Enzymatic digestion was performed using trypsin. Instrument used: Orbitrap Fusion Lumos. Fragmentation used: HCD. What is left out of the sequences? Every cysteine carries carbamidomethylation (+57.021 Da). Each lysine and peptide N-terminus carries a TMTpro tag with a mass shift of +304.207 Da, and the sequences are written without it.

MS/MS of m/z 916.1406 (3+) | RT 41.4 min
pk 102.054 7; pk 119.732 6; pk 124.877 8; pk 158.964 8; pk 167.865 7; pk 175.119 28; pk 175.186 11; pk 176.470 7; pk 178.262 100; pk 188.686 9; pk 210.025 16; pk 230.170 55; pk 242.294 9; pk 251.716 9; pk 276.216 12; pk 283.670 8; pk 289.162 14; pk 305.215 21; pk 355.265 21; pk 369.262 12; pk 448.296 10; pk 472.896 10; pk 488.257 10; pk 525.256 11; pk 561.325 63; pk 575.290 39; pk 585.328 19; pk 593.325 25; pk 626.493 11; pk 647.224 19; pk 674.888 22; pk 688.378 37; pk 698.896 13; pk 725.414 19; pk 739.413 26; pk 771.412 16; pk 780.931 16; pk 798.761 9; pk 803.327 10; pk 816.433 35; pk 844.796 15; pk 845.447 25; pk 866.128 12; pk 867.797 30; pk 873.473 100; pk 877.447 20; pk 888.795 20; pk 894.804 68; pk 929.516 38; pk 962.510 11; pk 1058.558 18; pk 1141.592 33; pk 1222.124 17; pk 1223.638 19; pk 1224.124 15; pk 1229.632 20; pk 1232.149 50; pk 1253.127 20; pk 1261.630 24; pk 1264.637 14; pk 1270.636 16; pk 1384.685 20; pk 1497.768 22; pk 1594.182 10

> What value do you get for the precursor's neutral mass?
The m/z less the proton mass (1.00728), all multiplied by 3, is 2745.400 Da.

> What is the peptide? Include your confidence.
KM(ox)EGDLNEM(ox)EIQLSQANR
Estimated confidence: 0.99
Other contenders: none close

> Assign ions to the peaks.
y1+ (175.119), y2+ (289.162), y4+ (488.257), y5+ (575.290), y6+ (688.378), y7+ (816.433), y8+ (929.516), y9+ (1058.558), b1++ (369.262), b5++ (593.325), b8++ (771.412), b16++ (1229.632), y10-CH4SO+ (1141.592), y11-CH4SO+ (1270.636), y12-CH4SO+ (1384.685), y13-CH4SO+ (1497.768), precursor-CH4SO+++ (894.804), imm. E (102.054), whole tag (305.215)

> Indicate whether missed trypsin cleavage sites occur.
1 missed: after K1.